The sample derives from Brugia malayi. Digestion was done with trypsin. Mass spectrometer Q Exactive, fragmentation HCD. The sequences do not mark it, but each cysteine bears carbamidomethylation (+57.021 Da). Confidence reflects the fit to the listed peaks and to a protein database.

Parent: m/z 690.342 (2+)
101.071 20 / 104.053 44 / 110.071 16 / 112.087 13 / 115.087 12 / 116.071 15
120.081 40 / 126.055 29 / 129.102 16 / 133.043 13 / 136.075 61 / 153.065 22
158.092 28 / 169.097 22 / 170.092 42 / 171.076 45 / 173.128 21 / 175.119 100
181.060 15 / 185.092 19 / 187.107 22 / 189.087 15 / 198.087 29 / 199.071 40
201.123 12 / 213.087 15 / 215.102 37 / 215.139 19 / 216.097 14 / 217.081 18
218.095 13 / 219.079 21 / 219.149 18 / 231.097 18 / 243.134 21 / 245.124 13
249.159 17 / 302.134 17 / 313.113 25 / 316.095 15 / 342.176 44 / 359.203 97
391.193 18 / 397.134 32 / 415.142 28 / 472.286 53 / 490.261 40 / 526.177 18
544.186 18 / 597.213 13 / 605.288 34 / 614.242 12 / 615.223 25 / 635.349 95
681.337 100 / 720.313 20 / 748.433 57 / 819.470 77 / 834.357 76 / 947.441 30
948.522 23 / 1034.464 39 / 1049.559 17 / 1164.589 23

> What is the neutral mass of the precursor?
Taking the proton mass 1.00728 off the m/z and then multiplying by 2 gives 1378.669 Da.

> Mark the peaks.
a1	101.07
imm R-NH3	112.09
imm Y	136.08
y1-NH3	158.09
y1	175.12
internal PS	185.09
internal DT-CO	189.09
b2-H2O	198.09
b2-NH3	199.07
internal TE-H2O	213.09
b2	216.10
internal DT	217.08
internal TE	231.10
y2-NH3	245.12
internal TEA	302.13
b3-H2O	313.11
y3-NH3	342.18
y3	359.20
b4-NH3	415.14
y4	472.29
b5-NH3	544.19
b6-H2O	614.24
b6-NH3	615.22
y5	635.35
p-H2O 2+	681.34
y6	748.43
y7	819.47
y9	1049.56
y10	1164.59

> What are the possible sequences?
#1 QSDTEAIYLPSR [99%]
Probable second peptide in the scan: VDMSINDDVTDR (2+), giving b2 215.10, y3 391.19, y4 490.26, y5 605.29, y6 720.31, y7 834.36, y8 947.44